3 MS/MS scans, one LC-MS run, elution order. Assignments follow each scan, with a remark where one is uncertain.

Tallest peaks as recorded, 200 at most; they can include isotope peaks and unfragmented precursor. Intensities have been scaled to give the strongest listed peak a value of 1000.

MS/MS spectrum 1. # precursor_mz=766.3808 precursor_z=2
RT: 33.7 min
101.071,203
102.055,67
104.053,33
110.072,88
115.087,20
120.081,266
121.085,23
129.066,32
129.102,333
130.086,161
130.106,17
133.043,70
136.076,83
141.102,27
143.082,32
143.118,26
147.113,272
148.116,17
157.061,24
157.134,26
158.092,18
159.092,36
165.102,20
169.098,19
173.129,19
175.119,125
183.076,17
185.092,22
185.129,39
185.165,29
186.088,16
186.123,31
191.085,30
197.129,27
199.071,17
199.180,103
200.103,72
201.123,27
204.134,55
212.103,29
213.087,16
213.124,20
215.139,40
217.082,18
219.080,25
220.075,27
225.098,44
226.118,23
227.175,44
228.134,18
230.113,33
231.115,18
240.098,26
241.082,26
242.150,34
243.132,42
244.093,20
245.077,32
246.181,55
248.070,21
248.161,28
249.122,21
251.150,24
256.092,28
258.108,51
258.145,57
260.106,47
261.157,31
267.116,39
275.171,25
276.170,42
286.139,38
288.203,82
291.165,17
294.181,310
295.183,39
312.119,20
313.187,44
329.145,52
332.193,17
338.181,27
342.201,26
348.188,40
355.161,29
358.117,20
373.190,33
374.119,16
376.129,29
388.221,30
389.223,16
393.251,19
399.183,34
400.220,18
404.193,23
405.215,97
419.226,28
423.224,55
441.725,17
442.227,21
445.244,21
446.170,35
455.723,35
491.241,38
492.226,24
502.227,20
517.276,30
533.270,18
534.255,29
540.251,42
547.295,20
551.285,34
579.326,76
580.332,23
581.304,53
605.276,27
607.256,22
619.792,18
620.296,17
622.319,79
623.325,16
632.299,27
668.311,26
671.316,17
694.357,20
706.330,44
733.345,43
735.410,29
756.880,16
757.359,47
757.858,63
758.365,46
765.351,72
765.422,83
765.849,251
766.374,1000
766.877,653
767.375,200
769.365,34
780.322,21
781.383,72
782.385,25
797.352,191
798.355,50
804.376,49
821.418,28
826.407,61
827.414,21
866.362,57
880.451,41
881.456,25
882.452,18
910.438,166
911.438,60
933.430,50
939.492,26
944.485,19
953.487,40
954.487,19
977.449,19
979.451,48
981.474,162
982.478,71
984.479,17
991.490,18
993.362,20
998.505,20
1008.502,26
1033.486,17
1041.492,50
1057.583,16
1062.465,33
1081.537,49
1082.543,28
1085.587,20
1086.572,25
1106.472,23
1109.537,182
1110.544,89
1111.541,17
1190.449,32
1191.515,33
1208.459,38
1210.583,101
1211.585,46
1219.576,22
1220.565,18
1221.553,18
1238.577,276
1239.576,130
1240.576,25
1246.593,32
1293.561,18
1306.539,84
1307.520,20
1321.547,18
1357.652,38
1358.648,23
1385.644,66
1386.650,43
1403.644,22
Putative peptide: SN[Ammonia-loss]AQRQEIAQEFK
Chance of being right: 65%
Peaks accounted for: 766.37 = parent++; 766.88 = parent++ M+1; 129.10 = y1-H2O+; 294.18 = y2+; 1238.58 = b11+; 147.11 = y1+; 120.08 = immonium F; 101.07 = immonium Q; 767.38 = parent++ M+2; 797.35 = b7+; 1109.54 = b10+; 910.44 = b8+; 981.47 = b9+; 130.09 = y1-NH3+; 1239.58 = b11+ M+1; 1210.58 = a11+; 405.22 = y3-H2O+; 1110.54 = b10+ M+1; 622.32 = y5+; 200.10 = AQ internal; 982.48 = b9+ M+1; 102.06 = immonium E; 1385.64 = b12+; 757.86 = parent-NH3++; 911.44 = b8+ M+1; 423.22 = y3+; 329.15 = AQE internal; 258.11 = QE internal; 798.36 = b7+ M+1; 1081.54 = a10+; 758.37 = parent-NH3++ M+1; 1211.59 = a11+ M+1; 313.19 = IAQ internal; 1386.65 = b12+ M+1; 540.25 = b5+; 276.17 = y2-H2O+; 243.13 = EI internal; 215.14 = EI-CO internal; 185.13 = IA internal; 295.18 = y2+ M+1; 491.24 = b9++; 1357.65 = a12+; 455.72 = b8++; 551.29 = y4+; 399.18 = b7++; 230.11 = QE-CO internal; 534.26 = y4-NH3+; 735.41 = y6+; 256.09 = b3+; 1082.54 = a10+ M+1; 668.31 = b6+; 240.10 = QE-H2O internal; 157.13 = IA-CO internal; 1240.58 = b11+ M+2; 157.06 = a2+; 1358.65 = a12+ M+1; 121.09 = immonium F M+1; 442.23 = QEIA internal; 780.32 = b7-NH3+; 533.27 = y4-H2O+; 1221.55 = b11-NH3+; 619.79 = b11++; 620.30 = b11++ M+1; 1111.54 = b10+ M+2; 148.12 = y1+ M+1; 130.11 = y1-H2O+ M+1; 623.33 = y5+ M+1

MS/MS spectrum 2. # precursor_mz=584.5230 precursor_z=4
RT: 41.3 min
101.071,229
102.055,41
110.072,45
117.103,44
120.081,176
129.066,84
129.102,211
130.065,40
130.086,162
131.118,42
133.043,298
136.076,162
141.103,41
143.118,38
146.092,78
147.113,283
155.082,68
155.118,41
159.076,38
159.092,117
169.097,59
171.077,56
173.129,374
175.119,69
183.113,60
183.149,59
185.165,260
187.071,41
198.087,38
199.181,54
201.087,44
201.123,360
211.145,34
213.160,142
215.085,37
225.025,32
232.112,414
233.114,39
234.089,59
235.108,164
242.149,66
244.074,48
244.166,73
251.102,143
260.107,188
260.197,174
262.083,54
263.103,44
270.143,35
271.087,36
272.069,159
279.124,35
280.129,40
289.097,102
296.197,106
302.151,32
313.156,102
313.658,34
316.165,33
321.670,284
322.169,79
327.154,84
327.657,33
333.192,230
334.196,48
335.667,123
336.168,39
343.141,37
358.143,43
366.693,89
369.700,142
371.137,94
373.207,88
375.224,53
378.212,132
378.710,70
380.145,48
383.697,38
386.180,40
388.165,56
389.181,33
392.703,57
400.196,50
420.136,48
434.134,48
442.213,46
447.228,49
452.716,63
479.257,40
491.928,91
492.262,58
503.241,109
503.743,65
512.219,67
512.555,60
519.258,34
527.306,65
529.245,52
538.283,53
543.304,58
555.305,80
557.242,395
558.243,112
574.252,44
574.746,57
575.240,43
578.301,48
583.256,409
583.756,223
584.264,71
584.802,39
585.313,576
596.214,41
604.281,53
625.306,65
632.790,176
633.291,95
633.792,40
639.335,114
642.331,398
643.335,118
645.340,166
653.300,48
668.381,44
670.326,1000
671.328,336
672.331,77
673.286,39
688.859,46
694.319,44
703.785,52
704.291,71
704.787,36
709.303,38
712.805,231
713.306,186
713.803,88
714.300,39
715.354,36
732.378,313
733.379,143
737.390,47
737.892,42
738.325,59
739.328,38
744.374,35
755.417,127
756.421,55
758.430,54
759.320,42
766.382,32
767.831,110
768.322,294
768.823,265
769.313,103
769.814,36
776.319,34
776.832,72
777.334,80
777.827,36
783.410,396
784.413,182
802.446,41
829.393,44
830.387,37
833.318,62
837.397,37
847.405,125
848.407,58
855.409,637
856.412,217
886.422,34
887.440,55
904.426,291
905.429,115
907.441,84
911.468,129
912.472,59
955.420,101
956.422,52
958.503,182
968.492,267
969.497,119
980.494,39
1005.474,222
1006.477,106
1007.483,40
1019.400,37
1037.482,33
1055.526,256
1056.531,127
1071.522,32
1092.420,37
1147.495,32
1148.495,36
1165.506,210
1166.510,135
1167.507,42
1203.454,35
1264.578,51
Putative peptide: DNRGNLLQC[Carbamidomethyl]VC[Carbamidomethyl]TGN[Deamidated]GRGEWK
Chance of being right: 99%
Modified residues: carbamidomethylation on C9, carbamidomethylation on C11 and deamidation on N14
Matched intensity: 47%
Protein: Fibronectin (Fn1, P11276)
Peaks accounted for: 670.33 = b6+; 642.33 = a6+; 783.41 = b7+; 557.24 = b5+; 671.33 = b6+ M+1; 732.38 = y6+; 133.04 = immonium C(cam); 768.32 = y13-NH3++; 904.43 = y8+; 147.11 = y1+; 768.82 = y13-NH3++ M+1; 712.81 = y12++; 333.19 = y2+; 101.07 = immonium Q; 1005.47 = y9+; 129.10 = y1-H2O+; 1165.51 = y10+; 713.31 = y12++ M+1; 784.41 = b7+ M+1; 632.79 = y11++; 130.09 = y1-NH3+; 733.38 = y6+ M+1; 1166.51 = y10+ M+1; 911.47 = b8+; 755.42 = a7+; 847.41 = y7+; 335.67 = b6++; 643.34 = a6+ M+1; 159.09 = immonium W; 905.43 = y8+ M+1; 558.24 = b5+ M+1; 767.83 = y13-H2O++; 503.24 = y9++; 1006.48 = y9+ M+1; 633.29 = y11++ M+1; 366.69 = y6++; 713.80 = y12++ M+2; 327.15 = b6-NH3++; 777.33 = y13++ M+1; 672.33 = b6+ M+2; 776.83 = y13++; 704.29 = y12-NH3++; 503.74 = y9++ M+1; 452.72 = y8++; 912.47 = b8+ M+1; 848.41 = y7+ M+1; 574.75 = y10-NH3++; 388.17 = QC[Carbamidomethyl]V internal; 756.42 = a7+ M+1; 529.25 = a5+; 1264.58 = y11+; 400.20 = GRGE internal; 447.23 = b8-H2O++; 334.20 = y2+ M+1; 653.30 = b6-NH3+; 420.14 = C[Carbamidomethyl]VC[Carbamidomethyl] internal; 434.13 = C[Carbamidomethyl]TGN[Deamidated] internal; 442.21 = NRGN internal; 574.25 = y10-H2O++; 829.39 = y7-H2O+; 1167.51 = y10+ M+2; 102.06 = immonium E; 633.79 = y11++ M+2; 1007.48 = y9+ M+2; 386.18 = b3+; 336.17 = b6++ M+1; 714.30 = y12++ M+3; 383.70 = b7-NH3++; 715.35 = y6-NH3+; 704.79 = y12-NH3++ M+1; 1148.50 = y10-H2O+ M+1; 279.12 = b5++; 519.26 = y4+; 886.42 = y8-H2O+; 327.66 = b6-NH3++ M+1; 316.17 = y2-NH3+; 1147.50 = y10-H2O+; 766.38 = b7-NH3+; 302.15 = y8+++

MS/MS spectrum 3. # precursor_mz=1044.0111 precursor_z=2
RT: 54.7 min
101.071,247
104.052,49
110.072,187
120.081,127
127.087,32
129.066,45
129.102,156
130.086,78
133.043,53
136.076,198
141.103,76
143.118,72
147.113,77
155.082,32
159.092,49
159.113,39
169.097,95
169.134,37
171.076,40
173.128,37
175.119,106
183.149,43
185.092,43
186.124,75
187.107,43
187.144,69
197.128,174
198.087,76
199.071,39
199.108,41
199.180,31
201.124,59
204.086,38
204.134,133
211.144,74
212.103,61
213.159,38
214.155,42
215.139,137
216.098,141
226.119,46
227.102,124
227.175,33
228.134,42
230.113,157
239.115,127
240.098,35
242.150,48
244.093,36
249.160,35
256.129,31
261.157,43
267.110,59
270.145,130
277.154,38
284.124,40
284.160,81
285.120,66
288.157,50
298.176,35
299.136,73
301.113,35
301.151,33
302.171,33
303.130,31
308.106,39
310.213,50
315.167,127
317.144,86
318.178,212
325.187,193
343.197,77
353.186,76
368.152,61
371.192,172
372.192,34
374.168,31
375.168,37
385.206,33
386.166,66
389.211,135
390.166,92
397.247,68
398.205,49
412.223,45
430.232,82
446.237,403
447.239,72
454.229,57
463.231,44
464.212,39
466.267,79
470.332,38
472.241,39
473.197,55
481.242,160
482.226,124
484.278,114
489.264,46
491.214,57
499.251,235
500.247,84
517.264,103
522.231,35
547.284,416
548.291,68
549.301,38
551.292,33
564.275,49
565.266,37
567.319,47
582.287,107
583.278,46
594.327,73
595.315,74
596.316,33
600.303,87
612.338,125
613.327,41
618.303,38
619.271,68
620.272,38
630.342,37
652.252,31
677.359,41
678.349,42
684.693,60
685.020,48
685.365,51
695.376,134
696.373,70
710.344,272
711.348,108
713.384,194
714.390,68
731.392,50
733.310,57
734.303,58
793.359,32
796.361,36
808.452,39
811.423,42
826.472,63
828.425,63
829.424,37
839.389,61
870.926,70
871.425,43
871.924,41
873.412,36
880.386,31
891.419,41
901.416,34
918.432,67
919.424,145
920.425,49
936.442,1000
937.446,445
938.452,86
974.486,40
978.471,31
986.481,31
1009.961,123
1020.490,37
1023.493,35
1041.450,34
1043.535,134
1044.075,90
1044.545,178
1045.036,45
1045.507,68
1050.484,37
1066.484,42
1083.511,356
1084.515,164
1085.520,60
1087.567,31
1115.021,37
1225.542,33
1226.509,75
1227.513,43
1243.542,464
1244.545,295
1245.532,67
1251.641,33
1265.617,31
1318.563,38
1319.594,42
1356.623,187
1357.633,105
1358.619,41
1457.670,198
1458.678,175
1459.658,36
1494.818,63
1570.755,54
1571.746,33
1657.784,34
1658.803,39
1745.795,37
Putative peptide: not identified

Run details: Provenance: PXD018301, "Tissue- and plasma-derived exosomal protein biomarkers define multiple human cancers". Species in the dataset: Homo sapiens and Mus musculus. Exosomes from conditioned media were isolated by sequential centrifugation and 100,000 xg ultracentrifugation; proteins were reduced, alkylated, and digested with LysC/trypsin, desalted on C18, and analysed by nano-LC-MS/MS on Q Exactive instruments. The protease here was trypsin. Frag. method: HCD.